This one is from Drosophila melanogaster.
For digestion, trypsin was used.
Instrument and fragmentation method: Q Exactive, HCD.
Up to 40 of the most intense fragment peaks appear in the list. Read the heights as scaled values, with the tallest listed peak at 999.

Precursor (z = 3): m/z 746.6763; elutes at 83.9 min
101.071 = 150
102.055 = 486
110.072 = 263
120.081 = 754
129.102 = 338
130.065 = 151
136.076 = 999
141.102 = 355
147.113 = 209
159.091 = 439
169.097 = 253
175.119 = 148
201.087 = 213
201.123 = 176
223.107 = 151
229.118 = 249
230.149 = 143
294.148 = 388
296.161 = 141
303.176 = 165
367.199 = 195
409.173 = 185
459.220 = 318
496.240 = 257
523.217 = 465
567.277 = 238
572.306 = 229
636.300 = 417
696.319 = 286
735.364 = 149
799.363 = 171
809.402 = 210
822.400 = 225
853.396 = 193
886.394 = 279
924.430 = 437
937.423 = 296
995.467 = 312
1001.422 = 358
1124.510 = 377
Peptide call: APPTAEELDAELDSYINDM(ox)K [0.99]
Molecular formula: C95H148N22O38S; Monoisotopic mass: 2237.0046 Da; Protein: LD24793p (Ref1, Q9V3E7); Position in protein: 246-265; Species: Drosophila melanogaster; Observed mass: 2237.007 Da; Stretches of unproven order: A1-P2, P3-T4, A5-E6
Annotation:
101.071 = 150 "unassigned"
102.055 = 486 "imm E"
110.072 = 263 "unassigned"
120.081 = 754 "unassigned"
129.102 = 338 "y1-H2O"
130.065 = 151 "unassigned"
136.076 = 999 "imm Y"
141.102 = 355 "a2"
147.113 = 209 "y1"
159.091 = 439 "unassigned"
169.097 = 253 "b2"
175.119 = 148 "unassigned"
201.087 = 213 "int(AE)"
201.123 = 176 "int(LD-CO)"
223.107 = 151 "unassigned"
229.118 = 249 "int(LD)"
230.149 = 143 "y2-CH4SO"
294.148 = 388 "y2"
296.161 = 141 "int(PPT)"
303.176 = 165 "unassigned"
367.199 = 195 "b4"
409.173 = 185 "y3"
459.220 = 318 "y4-CH4SO"
496.240 = 257 "int(PPTAE)"
523.217 = 465 "y4"
567.277 = 238 "b6"
572.306 = 229 "y5-CH4SO"
636.300 = 417 "y5"
696.319 = 286 "b7"
735.364 = 149 "y6-CH4SO"
799.363 = 171 "y6"
809.402 = 210 "b8"
822.400 = 225 "y7-CH4SO"
853.396 = 193 "unassigned"
886.394 = 279 "y7"
924.430 = 437 "b9"
937.423 = 296 "y8-CH4SO"
995.467 = 312 "b10"
1001.422 = 358 "y8"
1124.510 = 377 "b11"